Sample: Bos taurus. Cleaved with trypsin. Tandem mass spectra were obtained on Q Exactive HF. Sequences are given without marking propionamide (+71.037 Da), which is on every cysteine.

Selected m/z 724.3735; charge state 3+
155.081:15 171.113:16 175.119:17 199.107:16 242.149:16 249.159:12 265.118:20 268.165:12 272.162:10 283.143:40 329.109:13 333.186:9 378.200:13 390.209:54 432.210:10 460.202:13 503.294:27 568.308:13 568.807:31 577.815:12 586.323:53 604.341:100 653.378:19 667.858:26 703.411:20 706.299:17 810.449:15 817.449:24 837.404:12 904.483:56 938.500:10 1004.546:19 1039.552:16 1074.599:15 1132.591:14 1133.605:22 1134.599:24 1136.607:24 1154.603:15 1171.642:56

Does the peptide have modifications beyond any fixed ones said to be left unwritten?
Negative.

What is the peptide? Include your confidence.
DSSGLTYIYPGISNVTLGGTR
Posterior probability: 0.99
Other contenders: none

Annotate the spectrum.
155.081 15 int. PG
171.113 16 int. GL
175.119 17 y1
199.107 16 unassigned
242.149 16 unassigned
249.159 12 unassigned
265.118 20 int. TY
268.165 12 int. PGI
272.162 10 int. GLT
283.143 40 unassigned
329.109 13 b4-H2O
333.186 9 y3
378.200 13 int. LTY
390.209 54 y4
432.210 10 a5
460.202 13 b5
503.294 27 y5
568.308 13 int. PGISNV
568.807 31 unassigned
577.815 12 y12-NH3(2+)
586.323 53 y12(2+)
604.341 100 y6
653.378 19 unassigned
667.858 26 y13(2+)
703.411 20 y7
706.299 17 b7-H2O
810.449 15 unassigned
817.449 24 y8
837.404 12 b8
904.483 56 y9
938.500 10 unassigned
1004.546 19 unassigned
1039.552 16 unassigned
1074.599 15 y11
1132.591 14 unassigned
1133.605 22 unassigned
1134.599 24 unassigned
1136.607 24 unassigned
1154.603 15 y12-NH3
1171.642 56 y12

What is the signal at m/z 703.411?
What appears at m/z 703.411 is y7, namely the last 7 residues (VTLGGTR), charge 1+.

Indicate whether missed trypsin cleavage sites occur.
The peptide contains none.